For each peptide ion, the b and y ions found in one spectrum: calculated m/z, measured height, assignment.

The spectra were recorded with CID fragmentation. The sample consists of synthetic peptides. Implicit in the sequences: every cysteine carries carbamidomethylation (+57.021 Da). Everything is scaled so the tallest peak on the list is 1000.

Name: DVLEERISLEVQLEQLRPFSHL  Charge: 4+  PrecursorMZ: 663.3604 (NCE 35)
mz 215.103 intens 142 (b2)
mz 252.134 intens 3 (y4^2)
mz 269.161 intens 9 (y2)
mz 290.505 intens 4 (y7^3)
mz 328.187 intens 81 (b3)
mz 333.191 intens 4 (y8^3)
mz 356.193 intens 13 (y3)
mz 371.690 intens 54 (b6^2)
mz 376.205 intens 13 (y9^3)
mz 378.711 intens 19 (y6^2)
mz 428.232 intens 40 (b7^2)
mz 435.253 intens 69 (y7^2)
mz 456.586 intens 48 (y11^3)
mz 457.229 intens 102 (b4)
mz 471.748 intens 69 (b8^2)
mz 489.609 intens 213 (y12^3)
mz 499.283 intens 172 (y8^2)
mz 503.261 intens 16 (y4)
mz 528.290 intens 192 (b9^2)
mz 532.623 intens 142 (y13^3)
mz 563.804 intens 351 (y9^2)
mz 570.318 intens 174 (y14^3)
mz 586.272 intens 95 (b5)
mz 592.812 intens 292 (b10^2)
mz 599.328 intens 188 (y15^3)
mz 600.314 intens 312 (y5)
mz 620.346 intens 1000 (y10^2)
mz 642.346 intens 409 (b11^2)
mz 684.375 intens 676 (y11^2)
mz 684.376 intens 676 (b17^3)
mz 689.057 intens 88 (y17^3)
mz 706.375 intens 175 (b12^2)
mz 716.727 intens 58 (b18^3)
mz 733.909 intens 700 (y12^2)
mz 742.373 intens 81 (b6)
mz 756.415 intens 66 (y6)
mz 762.917 intens 307 (b13^2)
mz 765.750 intens 113 (b19^3)
mz 794.760 intens 30 (b20^3)
mz 798.431 intens 754 (y13^2)
mz 827.438 intens 100 (b14^2)
mz 840.447 intens 78 (b21^3)
mz 845.802 intens 76 (y21^3)
mz 854.973 intens 465 (y14^2)
mz 855.457 intens 465 (b7)
mz 869.499 intens 20 (y7)
mz 891.468 intens 47 (b15^2)
mz 898.489 intens 264 (y15^2)
mz 942.489 intens 108 (b8)
mz 948.010 intens 24 (b16^2)
mz 997.558 intens 19 (y8)
mz 1026.060 intens 16 (b17^2)
mz 1055.573 intens 82 (b9)
mz 1074.587 intens 5 (b18^2)
mz 1097.603 intens 25 (y18^2)
mz 1126.600 intens 7 (y9)
mz 1148.121 intens 1 (b19^2)
mz 1184.616 intens 129 (b10)
mz 1191.637 intens 2 (b20^2)
mz 1218.666 intens 3 (y20^2)
mz 1239.684 intens 2 (y10)
mz 1283.684 intens 22 (b11)
mz 1367.743 intens 1 (y11)
mz 1411.743 intens 2 (b12)
mz 1524.827 intens 1 (b13)

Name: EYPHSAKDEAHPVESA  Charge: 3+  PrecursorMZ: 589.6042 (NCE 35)
mz 177.087 intens 92 (y2)
mz 293.113 intens 47 (b2)
mz 306.130 intens 45 (y3)
mz 320.158 intens 3 (y6^2)
mz 343.151 intens 3 (b6^2)
mz 390.166 intens 10 (b3)
mz 405.198 intens 5 (y4)
mz 420.198 intens 2 (y8^2)
mz 464.712 intens 28 (b8^2)
mz 477.712 intens 21 (y9^2)
mz 502.251 intens 238 (y5)
mz 527.225 intens 24 (b4)
mz 529.233 intens 26 (b9^2)
mz 564.751 intens 124 (b10^2)
mz 614.257 intens 12 (b5)
mz 620.794 intens 90 (y12^2)
mz 633.281 intens 138 (b11^2)
mz 639.310 intens 15 (y6)
mz 681.807 intens 6 (b12^2)
mz 685.294 intens 9 (b6)
mz 689.323 intens 61 (y13^2)
mz 710.347 intens 52 (y7)
mz 731.341 intens 177 (b13^2)
mz 737.850 intens 1000 (y14^2)
mz 795.863 intens 555 (b14^2)
mz 813.389 intens 13 (b7)
mz 819.381 intens 14 (y15^2)
mz 839.379 intens 317 (b15^2)
mz 839.389 intens 317 (y8)
mz 928.416 intens 7 (b8)
mz 954.416 intens 25 (y9)
mz 1057.458 intens 3 (b9)
mz 1082.511 intens 2 (y10)
mz 1153.548 intens 1 (y11)
mz 1240.580 intens 5 (y12)
mz 1265.555 intens 6 (b11)

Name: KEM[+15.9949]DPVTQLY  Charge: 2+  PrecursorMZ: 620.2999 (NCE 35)
mz 182.081 intens 24 (y1)
mz 258.145 intens 1 (b2)
mz 295.165 intens 83 (y2)
mz 309.134 intens 1 (b5^2)
mz 358.668 intens 4 (b6^2)
mz 405.180 intens 43 (b3)
mz 409.192 intens 8 (b7^2)
mz 423.224 intens 43 (y3)
mz 473.221 intens 72 (b8^2)
mz 520.207 intens 54 (b4)
mz 524.271 intens 101 (y4)
mz 529.763 intens 1000 (b9^2)
mz 716.328 intens 183 (b6)
mz 720.393 intens 42 (y6)
mz 817.376 intens 104 (b7)
mz 835.420 intens 17 (y7)
mz 945.435 intens 235 (b8)
mz 982.455 intens 4 (y8)
mz 1058.519 intens 134 (b9)
mz 1111.498 intens 1 (y9)

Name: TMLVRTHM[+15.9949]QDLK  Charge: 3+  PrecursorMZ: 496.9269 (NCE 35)
mz 147.113 intens 18 (y1)
mz 188.116 intens 6 (y3^2)
mz 233.095 intens 81 (b2)
mz 252.145 intens 1 (y4^2)
mz 260.197 intens 315 (y2)
mz 301.178 intens 8 (b5^2)
mz 325.663 intens 3 (y5^2)
mz 346.180 intens 31 (b3)
mz 375.224 intens 17 (y3)
mz 394.192 intens 17 (y6^2)
mz 420.231 intens 15 (b7^2)
mz 445.248 intens 33 (b4)
mz 503.282 intens 5 (y4)
mz 522.766 intens 50 (y8^2)
mz 572.301 intens 134 (y9^2)
mz 601.349 intens 18 (b5)
mz 615.292 intens 1000 (b10^2)
mz 628.843 intens 904 (y10^2)
mz 650.318 intens 11 (y5)
mz 671.834 intens 38 (b11^2)
mz 694.363 intens 75 (y11^2)
mz 702.397 intens 20 (b6)
mz 787.377 intens 3 (y6)
mz 839.456 intens 5 (b7)
mz 888.424 intens 3 (y7)

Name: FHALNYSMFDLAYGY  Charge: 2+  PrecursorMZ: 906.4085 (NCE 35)
mz 285.135 intens 27 (b2)
mz 356.172 intens 31 (b3)
mz 402.166 intens 368 (y3)
mz 417.201 intens 1 (b7^2)
mz 469.256 intens 31 (b4)
mz 473.203 intens 147 (y4)
mz 556.255 intens 2 (b9^2)
mz 583.299 intens 68 (b5)
mz 586.287 intens 62 (y5)
mz 613.769 intens 15 (b10^2)
mz 670.311 intens 66 (b11^2)
mz 701.314 intens 98 (y6)
mz 705.829 intens 219 (b12^2)
mz 746.362 intens 224 (b6)
mz 787.361 intens 806 (b13^2)
mz 815.872 intens 563 (b14^2)
mz 833.394 intens 93 (b7)
mz 848.383 intens 147 (y7)
mz 964.435 intens 205 (b8)
mz 979.423 intens 54 (y8)
mz 1066.455 intens 76 (y9)
mz 1111.503 intens 298 (b9)
mz 1226.530 intens 200 (b10)
mz 1229.518 intens 58 (y10)
mz 1339.614 intens 451 (b11)
mz 1343.561 intens 31 (y11)
mz 1410.651 intens 1000 (b12)
mz 1456.645 intens 2 (y12)
mz 1527.682 intens 8 (y13)
mz 1573.714 intens 64 (b13)
mz 1630.736 intens 12 (b14)

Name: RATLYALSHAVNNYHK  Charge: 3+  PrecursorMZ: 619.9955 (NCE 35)
mz 224.121 intens 2 (y3^2)
mz 228.146 intens 8 (b2)
mz 281.143 intens 2 (y4^2)
mz 284.172 intens 67 (y2)
mz 303.174 intens 17 (b5^2)
mz 329.193 intens 5 (b3)
mz 338.692 intens 43 (b6^2)
mz 395.235 intens 34 (b7^2)
mz 423.217 intens 15 (y7^2)
mz 438.751 intens 58 (b8^2)
mz 442.277 intens 43 (b4)
mz 447.235 intens 38 (y3)
mz 491.746 intens 240 (y8^2)
mz 507.280 intens 429 (b9^2)
mz 535.262 intens 180 (y9^2)
mz 542.799 intens 514 (b10^2)
mz 561.278 intens 63 (y4)
mz 591.804 intens 85 (y10^2)
mz 592.333 intens 301 (b11^2)
mz 605.341 intens 197 (b5)
mz 627.323 intens 18 (y11^2)
mz 649.354 intens 186 (b12^2)
mz 675.321 intens 208 (y5)
mz 676.378 intens 377 (b6)
mz 706.376 intens 511 (b13^2)
mz 765.397 intens 80 (y13^2)
mz 774.389 intens 828 (y6)
mz 787.907 intens 1000 (b14^2)
mz 789.462 intens 641 (b7)
mz 815.920 intens 36 (y14^2)
mz 845.426 intens 686 (y7)
mz 851.439 intens 32 (y15^2)
mz 856.437 intens 651 (b15^2)
mz 876.494 intens 490 (b8)
mz 982.485 intens 124 (y8)
mz 1013.553 intens 31 (b9)
mz 1069.517 intens 78 (y9)
mz 1084.590 intens 17 (b10)
mz 1182.601 intens 7 (y10)
mz 1183.658 intens 16 (b11)
mz 1253.639 intens 1 (y11)
mz 1297.701 intens 4 (b12)
mz 1411.744 intens 6 (b13)
mz 1416.702 intens 1 (y12)
mz 1529.786 intens 2 (y13)
mz 1574.807 intens 7 (b14)

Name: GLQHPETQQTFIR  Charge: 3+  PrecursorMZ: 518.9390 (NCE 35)
mz 171.113 intens 160 (b2)
mz 175.119 intens 75 (y1)
mz 218.139 intens 8 (y3^2)
mz 267.145 intens 11 (b5^2)
mz 268.663 intens 38 (y4^2)
mz 288.203 intens 129 (y2)
mz 299.171 intens 31 (b3)
mz 331.666 intens 13 (b6^2)
mz 332.692 intens 95 (y5^2)
mz 382.190 intens 83 (b7^2)
mz 396.722 intens 75 (y6^2)
mz 435.271 intens 456 (y3)
mz 436.230 intens 282 (b4)
mz 446.220 intens 1000 (b8^2)
mz 447.246 intens 150 (y7^2)
mz 510.249 intens 720 (b9^2)
mz 533.283 intens 9 (b5)
mz 536.319 intens 652 (y4)
mz 560.773 intens 463 (b10^2)
mz 628.823 intens 105 (y10^2)
mz 634.307 intens 66 (b11^2)
mz 662.326 intens 124 (b6)
mz 664.378 intens 686 (y5)
mz 690.849 intens 42 (b12^2)
mz 692.852 intens 673 (y11^2)
mz 763.373 intens 141 (b7)
mz 792.436 intens 39 (y6)
mz 891.432 intens 152 (b8)
mz 893.484 intens 14 (y7)
mz 1019.490 intens 41 (b9)
mz 1022.527 intens 1 (y8)
mz 1119.579 intens 3 (y9)
mz 1120.538 intens 3 (b10)

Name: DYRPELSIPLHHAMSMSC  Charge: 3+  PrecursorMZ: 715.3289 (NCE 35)
mz 218.103 intens 1 (b3^2)
mz 266.081 intens 189 (y2)
mz 279.098 intens 4 (b2)
mz 331.151 intens 6 (b5^2)
mz 387.693 intens 11 (b6^2)
mz 397.121 intens 39 (y3)
mz 412.148 intens 6 (y7^2)
mz 431.209 intens 27 (b7^2)
mz 435.199 intens 21 (b3)
mz 484.153 intens 59 (y4)
mz 487.751 intens 41 (b8^2)
mz 532.251 intens 9 (b4)
mz 537.220 intens 189 (y9^2)
mz 585.746 intens 284 (y10^2)
mz 592.819 intens 19 (b10^2)
mz 615.194 intens 70 (y5)
mz 642.288 intens 37 (y11^2)
mz 661.294 intens 148 (b5)
mz 661.349 intens 148 (b11^2)
mz 685.804 intens 57 (y12^2)
mz 686.231 intens 35 (y6)
mz 729.878 intens 53 (b12^2)
mz 742.346 intens 43 (y13^2)
mz 765.397 intens 207 (b13^2)
mz 774.378 intens 62 (b6)
mz 806.868 intens 12 (y14^2)
mz 823.290 intens 51 (y7)
mz 830.917 intens 534 (b14^2)
mz 855.394 intens 38 (y15^2)
mz 861.410 intens 131 (b7)
mz 874.433 intens 237 (b15^2)
mz 933.445 intens 24 (y16^2)
mz 939.953 intens 504 (b16^2)
mz 960.348 intens 58 (y8)
mz 974.494 intens 1000 (b8)
mz 983.469 intens 668 (b17^2)
mz 1071.547 intens 7 (b9)
mz 1073.432 intens 26 (y9)
mz 1170.485 intens 132 (y10)
mz 1184.631 intens 22 (b10)
mz 1283.569 intens 4 (y11)
mz 1321.690 intens 25 (b11)
mz 1370.601 intens 1 (y12)
mz 1458.749 intens 1 (b12)

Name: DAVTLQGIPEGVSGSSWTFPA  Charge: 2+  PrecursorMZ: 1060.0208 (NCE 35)
mz 334.176 intens 15 (y3)
mz 387.187 intens 3 (b4)
mz 435.224 intens 3 (y4)
mz 500.271 intens 13 (b5)
mz 621.303 intens 13 (y5)
mz 628.330 intens 25 (b6)
mz 685.352 intens 23 (b7)
mz 708.335 intens 7 (y6)
mz 795.367 intens 17 (y7)
mz 798.436 intens 434 (b8)
mz 852.389 intens 17 (y8)
mz 895.488 intens 17 (b9)
mz 939.421 intens 120 (y9)
mz 1024.531 intens 46 (b10)
mz 1038.489 intens 12 (y10)
mz 1081.552 intens 7 (b11)
mz 1095.510 intens 25 (y11)
mz 1180.621 intens 154 (b12)
mz 1224.553 intens 4 (y12)
mz 1267.653 intens 25 (b13)
mz 1321.606 intens 1000 (y13)
mz 1324.674 intens 16 (b14)
mz 1411.706 intens 16 (b15)
mz 1434.690 intens 4 (y14)
mz 1491.711 intens 57 (y15)
mz 1498.738 intens 11 (b16)
mz 1619.770 intens 32 (y16)
mz 1684.818 intens 21 (b17)
mz 1732.854 intens 17 (y17)
mz 1785.865 intens 71 (b18)
mz 1833.902 intens 26 (y18)
mz 1932.934 intens 381 (b19)
mz 1932.970 intens 381 (y19)

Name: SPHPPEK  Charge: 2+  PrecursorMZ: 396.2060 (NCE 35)
mz 147.113 intens 19 (y1)
mz 185.092 intens 29 (b2)
mz 210.106 intens 1 (b4^2)
mz 276.155 intens 2 (y2)
mz 304.164 intens 1000 (y5^2)
mz 322.151 intens 43 (b3)
mz 323.153 intens 7 (b6^2)
mz 352.690 intens 11 (y6^2)
mz 373.208 intens 10 (y3)
mz 419.204 intens 1 (b4)
mz 470.261 intens 151 (y4)
mz 516.257 intens 1 (b5)
mz 607.320 intens 46 (y5)
mz 645.299 intens 22 (b6)
mz 704.373 intens 1 (y6)

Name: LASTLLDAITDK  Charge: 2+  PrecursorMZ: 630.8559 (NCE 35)
mz 185.128 intens 42 (b2)
mz 262.140 intens 34 (y2)
mz 272.160 intens 34 (b3)
mz 363.187 intens 242 (y3)
mz 373.208 intens 47 (b4)
mz 444.755 intens 7 (y8^2)
mz 476.271 intens 114 (y4)
mz 486.292 intens 265 (b5)
mz 495.279 intens 6 (y9^2)
mz 538.795 intens 122 (y10^2)
mz 547.309 intens 128 (y5)
mz 574.314 intens 20 (y11^2)
mz 599.376 intens 174 (b6)
mz 662.336 intens 475 (y6)
mz 714.403 intens 81 (b7)
mz 775.420 intens 1000 (y7)
mz 785.440 intens 68 (b8)
mz 888.504 intens 233 (y8)
mz 898.524 intens 138 (b9)
mz 989.551 intens 127 (y9)
mz 999.572 intens 31 (b10)
mz 1076.583 intens 498 (y10)
mz 1114.599 intens 27 (b11)
mz 1147.620 intens 38 (y11)

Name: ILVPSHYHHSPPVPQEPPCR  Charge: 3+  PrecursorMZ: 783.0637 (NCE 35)
mz 227.175 intens 22 (b2)
mz 324.197 intens 1 (b6^2)
mz 326.244 intens 35 (b3)
mz 335.150 intens 2 (y2)
mz 393.682 intens 1 (y6^2)
mz 405.729 intens 7 (b7^2)
mz 423.297 intens 21 (b4)
mz 432.202 intens 3 (y3)
mz 442.208 intens 161 (y7^2)
mz 474.259 intens 5 (b8^2)
mz 491.742 intens 4 (y8^2)
mz 510.329 intens 4 (b5)
mz 529.255 intens 192 (y4)
mz 540.269 intens 10 (y9^2)
mz 542.788 intens 31 (b9^2)
mz 586.304 intens 58 (b10^2)
mz 588.795 intens 922 (y10^2)
mz 632.311 intens 56 (y11^2)
mz 634.830 intens 30 (b11^2)
mz 647.388 intens 5 (b6)
mz 658.298 intens 34 (y5)
mz 683.357 intens 34 (b12^2)
mz 700.841 intens 23 (y12^2)
mz 732.891 intens 288 (b13^2)
mz 769.370 intens 36 (y13^2)
mz 786.356 intens 2 (y6)
mz 810.451 intens 15 (b7)
mz 845.447 intens 14 (b15^2)
mz 850.902 intens 22 (y14^2)
mz 883.409 intens 341 (y7)
mz 909.968 intens 153 (b16^2)
mz 919.431 intens 35 (y15^2)
mz 947.510 intens 34 (b8)
mz 962.947 intens 24 (y16^2)
mz 982.477 intens 10 (y8)
mz 1011.474 intens 1000 (y17^2)
mz 1061.008 intens 180 (y18^2)
mz 1079.530 intens 43 (y9)
mz 1084.569 intens 39 (b9)
mz 1087.036 intens 8 (b19^2)
mz 1117.550 intens 9 (y19^2)
mz 1171.601 intens 289 (b10)
mz 1176.583 intens 98 (y10)
mz 1263.615 intens 21 (y11)
mz 1268.653 intens 2 (b11)
mz 1365.706 intens 1 (b12)
mz 1400.674 intens 7 (y12)
mz 1464.775 intens 28 (b13)
mz 1537.733 intens 3 (y13)

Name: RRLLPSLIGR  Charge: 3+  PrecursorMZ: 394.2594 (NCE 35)
mz 157.108 intens 351 (b2^2)
mz 173.116 intens 228 (y3^2)
mz 175.119 intens 392 (y1)
mz 213.650 intens 386 (b3^2)
mz 229.658 intens 70 (y4^2)
mz 232.140 intens 324 (y2)
mz 270.192 intens 311 (b4^2)
mz 273.174 intens 11 (y5^2)
mz 313.210 intens 154 (b2)
mz 318.719 intens 171 (b5^2)
mz 321.700 intens 792 (y6^2)
mz 345.224 intens 1000 (y3)
mz 362.235 intens 259 (b6^2)
mz 378.242 intens 47 (y7^2)
mz 418.777 intens 768 (b7^2)
mz 426.294 intens 33 (b3)
mz 458.309 intens 622 (y4)
mz 475.319 intens 518 (b8^2)
mz 503.830 intens 845 (b9^2)
mz 512.835 intens 667 (y9^2)
mz 539.378 intens 101 (b4)
mz 545.341 intens 627 (y5)
mz 636.430 intens 14 (b5)
mz 642.393 intens 776 (y6)
mz 723.462 intens 20 (b6)
mz 755.477 intens 133 (y7)
mz 836.547 intens 37 (b7)
mz 868.561 intens 72 (y8)

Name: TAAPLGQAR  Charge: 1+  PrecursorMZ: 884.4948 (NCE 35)
mz 341.182 intens 82 (b4)
mz 374.215 intens 50 (y3)
mz 431.236 intens 244 (y4)
mz 454.266 intens 208 (b5)
mz 511.287 intens 140 (b6)
mz 544.320 intens 90 (y5)
mz 639.346 intens 323 (b7)
mz 641.373 intens 1000 (y6)
mz 710.383 intens 343 (b8)
mz 712.410 intens 532 (y7)
mz 783.447 intens 314 (y8)